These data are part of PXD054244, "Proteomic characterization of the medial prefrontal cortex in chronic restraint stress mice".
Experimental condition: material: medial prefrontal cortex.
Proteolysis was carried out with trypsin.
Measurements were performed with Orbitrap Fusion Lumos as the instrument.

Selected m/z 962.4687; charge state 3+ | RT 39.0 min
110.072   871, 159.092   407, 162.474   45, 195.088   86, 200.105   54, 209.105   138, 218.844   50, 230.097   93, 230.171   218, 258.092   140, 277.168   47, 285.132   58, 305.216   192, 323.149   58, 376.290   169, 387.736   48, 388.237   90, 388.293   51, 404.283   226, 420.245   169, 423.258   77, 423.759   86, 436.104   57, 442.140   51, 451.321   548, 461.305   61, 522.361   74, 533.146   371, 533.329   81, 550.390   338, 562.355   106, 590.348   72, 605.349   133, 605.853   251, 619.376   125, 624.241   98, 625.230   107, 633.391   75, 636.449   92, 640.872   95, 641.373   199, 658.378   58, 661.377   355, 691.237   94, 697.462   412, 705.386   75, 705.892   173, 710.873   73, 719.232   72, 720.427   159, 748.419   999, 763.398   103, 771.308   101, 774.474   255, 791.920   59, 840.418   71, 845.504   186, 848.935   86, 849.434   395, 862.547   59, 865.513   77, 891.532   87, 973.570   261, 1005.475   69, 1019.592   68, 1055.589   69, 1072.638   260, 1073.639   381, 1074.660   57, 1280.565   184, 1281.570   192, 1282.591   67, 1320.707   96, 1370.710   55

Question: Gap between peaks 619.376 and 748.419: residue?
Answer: Delta = 129.043; match: glutamate (E) (residue mass 129.043).

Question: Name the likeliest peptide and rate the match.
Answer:
1. (tmtpro)-VGTGEPC(cam)C(cam)DWVGDEGAGHFVK(tmtpro), confident, 99%

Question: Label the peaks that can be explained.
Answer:
748.419	b5
110.072	imm. H
451.321	y1
697.462	y3
159.092	imm. W
533.146	PC(cam)C(cam)D internal
550.390	y2
404.283	b1
1281.570	b9 M+1
305.216	whole tag
1280.565	b9
376.290	a1
720.427	a5
619.376	b4
562.355	b3
1320.707	y10
891.532	y5
719.232	PC(cam)C(cam)DW internal
1019.592	y7
461.305	b2
323.149	GAGH internal

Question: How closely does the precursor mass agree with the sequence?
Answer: m/z calculated: 962.4663. Resulting error: +2.5 ppm.

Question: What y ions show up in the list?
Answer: y1, y2, y3, y5, y7 and y10.

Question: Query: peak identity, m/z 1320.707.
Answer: Ion y10 is the peak at m/z 1320.707: the last 10 residues (GDEGAGHFVK), charge 1+.